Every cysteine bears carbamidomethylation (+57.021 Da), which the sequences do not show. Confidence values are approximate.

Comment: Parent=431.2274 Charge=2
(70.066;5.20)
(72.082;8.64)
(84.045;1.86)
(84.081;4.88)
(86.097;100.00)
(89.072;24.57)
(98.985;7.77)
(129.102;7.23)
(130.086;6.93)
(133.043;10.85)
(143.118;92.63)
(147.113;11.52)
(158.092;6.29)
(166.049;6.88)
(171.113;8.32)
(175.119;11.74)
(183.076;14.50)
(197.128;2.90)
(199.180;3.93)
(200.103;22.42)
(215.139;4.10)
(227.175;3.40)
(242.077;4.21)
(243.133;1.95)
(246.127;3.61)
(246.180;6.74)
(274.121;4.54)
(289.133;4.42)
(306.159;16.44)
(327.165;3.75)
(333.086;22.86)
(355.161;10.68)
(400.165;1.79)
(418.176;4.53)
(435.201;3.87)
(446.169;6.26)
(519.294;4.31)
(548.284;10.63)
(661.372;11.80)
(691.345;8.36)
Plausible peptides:
- GLGDCLVK (probable, 95%)
Modifications: only the fixed ones
Calculated mass: 860.4426 Da
Mass error: -2.7 ppm
Matched intensity: 62%
Backbone bonds with an ion: 4 of 7
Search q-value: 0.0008
Neutral mass: 860.440 Da
Ion assignments:
m/z 72.082: immonium V
m/z 84.081: immonium K-NH3
m/z 86.097: immonium L/I
m/z 129.102: y1-H2O
m/z 130.086: y1-NH3
m/z 133.043: immonium C(cam)
m/z 143.118: a2
m/z 147.113: y1
m/z 171.113: b2
m/z 246.127: CL-CO internal
m/z 246.180: y2
m/z 274.121: CL internal
m/z 333.086: GDC internal
m/z 446.169: LGDC internal
m/z 519.294: y4
m/z 691.345: y6

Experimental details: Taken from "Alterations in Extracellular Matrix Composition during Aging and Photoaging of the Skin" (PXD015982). Species: Homo sapiens. Recorded for this sample: material: skin, inner arm (sun-protected); extract: cellular fraction (NaCl/CHAPS). Digestion enzyme: trypsin. Source instrument: LTQ Orbitrap Velos.